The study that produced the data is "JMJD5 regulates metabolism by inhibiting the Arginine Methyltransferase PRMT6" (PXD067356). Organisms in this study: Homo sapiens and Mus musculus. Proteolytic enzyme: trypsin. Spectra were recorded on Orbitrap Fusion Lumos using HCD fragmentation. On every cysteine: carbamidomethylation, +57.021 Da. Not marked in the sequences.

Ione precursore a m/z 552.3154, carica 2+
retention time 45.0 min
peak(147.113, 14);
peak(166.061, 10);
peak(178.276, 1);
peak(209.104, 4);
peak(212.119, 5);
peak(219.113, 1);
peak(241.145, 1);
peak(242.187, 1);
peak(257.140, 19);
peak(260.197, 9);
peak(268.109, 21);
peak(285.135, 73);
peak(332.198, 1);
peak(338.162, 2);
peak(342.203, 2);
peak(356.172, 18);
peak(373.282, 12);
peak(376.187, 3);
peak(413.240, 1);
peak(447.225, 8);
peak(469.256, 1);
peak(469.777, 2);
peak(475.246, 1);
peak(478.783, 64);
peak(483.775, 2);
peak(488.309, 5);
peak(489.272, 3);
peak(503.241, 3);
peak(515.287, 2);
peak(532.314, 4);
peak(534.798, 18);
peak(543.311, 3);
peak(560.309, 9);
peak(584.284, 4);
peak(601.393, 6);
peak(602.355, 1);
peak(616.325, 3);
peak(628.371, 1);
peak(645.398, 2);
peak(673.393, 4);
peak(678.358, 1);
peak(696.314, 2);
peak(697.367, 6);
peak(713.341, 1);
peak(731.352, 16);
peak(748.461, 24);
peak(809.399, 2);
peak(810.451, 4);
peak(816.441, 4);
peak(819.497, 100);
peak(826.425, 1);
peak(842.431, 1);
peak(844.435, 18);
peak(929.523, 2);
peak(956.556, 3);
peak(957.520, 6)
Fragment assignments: y1 +K 147.113, y2 +L 260.197, y3 +L 373.282, y4 +D 488.309, y5 +L 601.393, y6 +F 748.461, y7 +A 819.497, y8 +H 956.556, y8++ 478.783, b2 +FH 285.135, b3 +A 356.172, b4 +F 503.241, b5 +L 616.325, b6 +D 731.352, b7 +L 844.435, b8 +L 957.520, y2-H2O 242.187, y8-H2O++ 469.777, b3-H2O 338.162, b6-H2O 713.341, b7-H2O 826.425, a2 257.140, a4 475.246, a7 816.441, a8 929.523, parent-H2O++ 543.311, internal HA 209.104, internal AF 219.113, internal AFL 332.198, internal LDL 342.203, internal FLD 376.187, internal AFLD 447.225, internal HAFL 469.256, internal FLDL 489.272
Peptide: FHAFLDLLK
ID confidence: confident
Other contenders: -
Mods: none | Chemical formula: C55H82N12O12 | Theoretical neutral mass: 1102.6175 Da | Error: -1.1 ppm | Bond coverage: 8 of 8 | Residues whose order the peaks leave open: none